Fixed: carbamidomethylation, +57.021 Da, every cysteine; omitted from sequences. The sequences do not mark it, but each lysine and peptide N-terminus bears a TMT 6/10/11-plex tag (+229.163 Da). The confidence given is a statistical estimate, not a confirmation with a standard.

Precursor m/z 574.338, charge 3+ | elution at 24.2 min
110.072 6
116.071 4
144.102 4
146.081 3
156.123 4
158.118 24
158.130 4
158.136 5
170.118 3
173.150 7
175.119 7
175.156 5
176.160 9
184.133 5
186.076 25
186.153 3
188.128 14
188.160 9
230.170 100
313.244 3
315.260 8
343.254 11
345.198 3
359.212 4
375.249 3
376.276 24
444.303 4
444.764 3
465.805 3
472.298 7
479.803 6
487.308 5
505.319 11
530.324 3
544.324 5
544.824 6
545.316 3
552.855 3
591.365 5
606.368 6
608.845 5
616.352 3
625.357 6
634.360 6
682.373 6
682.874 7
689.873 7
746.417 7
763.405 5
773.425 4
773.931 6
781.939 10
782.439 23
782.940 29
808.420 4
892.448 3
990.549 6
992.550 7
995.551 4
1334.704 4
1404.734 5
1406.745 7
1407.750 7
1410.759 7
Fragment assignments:
y1 +K 376.28
y2 +E 505.32
y3 +E 634.36
y4 +E 763.41
y5 +E 892.45
y6^2+ +K 625.36
y7^2+ +E 689.87
b1 +I 343.25
b2 +E 472.30
b4^2+ +KE 479.80
b5^2+ +E 544.32
b6^2+ +E 608.85
y2-18 487.31
y3-18 616.35
a1 315.26
a2 444.30
tag ion 230.17
b5^2+ 13C 544.82
Likeliest peptide: IEKEEEEK, almost certain, 99%
Modified residues: only the fixed ones
Molecular formula: C67[13C]12H132N13[15N]3O25
Monoisotopic mass: 1719.9863 Da
Share of listed intensity explained: 41%
Bonds covered: 7 of 7
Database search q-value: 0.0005
Precursor neutral mass: 1719.992 Da

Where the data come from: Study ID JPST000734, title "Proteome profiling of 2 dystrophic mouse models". The sample derives from Mus musculus. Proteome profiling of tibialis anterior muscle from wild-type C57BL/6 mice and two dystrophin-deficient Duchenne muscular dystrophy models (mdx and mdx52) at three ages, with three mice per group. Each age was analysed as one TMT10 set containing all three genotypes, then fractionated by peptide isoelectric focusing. Protein digestion was performed with trypsin. Acquired on Q Exactive with HCD.